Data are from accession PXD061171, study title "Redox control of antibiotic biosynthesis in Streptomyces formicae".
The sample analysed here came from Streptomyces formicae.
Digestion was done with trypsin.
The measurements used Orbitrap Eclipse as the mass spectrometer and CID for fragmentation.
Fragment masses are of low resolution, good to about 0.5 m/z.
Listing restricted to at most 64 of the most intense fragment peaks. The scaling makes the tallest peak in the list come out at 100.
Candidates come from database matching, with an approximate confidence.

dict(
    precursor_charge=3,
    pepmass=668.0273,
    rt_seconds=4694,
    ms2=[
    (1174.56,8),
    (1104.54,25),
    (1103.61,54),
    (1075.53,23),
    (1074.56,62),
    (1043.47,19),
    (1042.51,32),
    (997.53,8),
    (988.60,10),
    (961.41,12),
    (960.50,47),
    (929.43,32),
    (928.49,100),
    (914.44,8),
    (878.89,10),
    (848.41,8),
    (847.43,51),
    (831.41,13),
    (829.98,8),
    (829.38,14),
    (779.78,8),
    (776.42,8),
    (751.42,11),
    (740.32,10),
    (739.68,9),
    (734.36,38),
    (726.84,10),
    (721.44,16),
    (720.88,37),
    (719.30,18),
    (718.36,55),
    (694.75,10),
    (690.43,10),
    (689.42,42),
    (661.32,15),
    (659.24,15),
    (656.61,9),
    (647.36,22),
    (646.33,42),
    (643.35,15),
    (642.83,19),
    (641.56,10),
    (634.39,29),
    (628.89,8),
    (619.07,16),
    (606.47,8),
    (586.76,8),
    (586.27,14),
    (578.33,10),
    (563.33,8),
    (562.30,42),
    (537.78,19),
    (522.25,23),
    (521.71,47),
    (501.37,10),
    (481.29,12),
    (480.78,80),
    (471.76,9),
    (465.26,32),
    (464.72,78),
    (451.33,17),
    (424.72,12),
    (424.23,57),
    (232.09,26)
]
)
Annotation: 562.30 y4, 661.32 y5 +V, 718.36 y6 +G, 831.41 y7 +I, 928.49 y8 +P, 464.72 y8(2+), 1042.51 y9 +N, 521.71 y9(2+), 578.33 y10(2+) +L, 734.36 b4, 847.43 b5 +L, 960.50 b6 +L, 1074.56 b7 +N, 537.78 b7(2+), 586.27 b8(2+) +P, 642.83 b9(2+) +I, 720.88 b11(2+) +GV, 914.44 b14(2+) +NC(cam)I, 829.38 b5-18, 563.33 y4 M+1, 719.30 y6 M+1, 848.41 b5 M+1, 929.43 y8 M+1, 961.41 b6 M+1, 1043.47 y9 M+1, 1075.53 b7 M+1
Matches:
1) (tmtpro)-GEQDLLNPIGVNC(cam)IR | 99%
Modified residues: a TMTpro tag on the N-terminus and carbamidomethylation on C13 | Chemical formula: C79[13C]7H145N23[15N]2O27S | Matched intensity: 53% | Organism: Streptomyces formicae | Order not shown by the fragments: G1-D4, N12-I14